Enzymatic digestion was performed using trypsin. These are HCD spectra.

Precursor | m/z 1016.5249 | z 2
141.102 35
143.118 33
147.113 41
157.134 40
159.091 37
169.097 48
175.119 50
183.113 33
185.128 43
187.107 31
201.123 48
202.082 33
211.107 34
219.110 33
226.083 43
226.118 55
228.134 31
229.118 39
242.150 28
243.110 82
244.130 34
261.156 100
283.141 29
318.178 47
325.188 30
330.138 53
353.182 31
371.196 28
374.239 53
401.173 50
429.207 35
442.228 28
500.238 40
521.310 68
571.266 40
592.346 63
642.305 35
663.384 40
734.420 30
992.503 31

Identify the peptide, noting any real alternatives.
VSNQAGLEAAVEEAAAFLNK
Est. probability: 0.99
Other contenders: none in contention

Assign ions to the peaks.
m/z 147.113: y1+
m/z 169.097: b2-H2O+
m/z 187.107: b2+
m/z 242.150: int AGL
m/z 244.130: y2-NH3+
m/z 261.156: y2+
m/z 283.141: b3-H2O+
m/z 330.138: int SNQ
m/z 374.239: y3+
m/z 429.207: b4+
m/z 521.310: y4+
m/z 592.346: y5+
m/z 663.384: y6+
m/z 734.420: y7+
m/z 992.503: y9+

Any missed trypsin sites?
None were missed.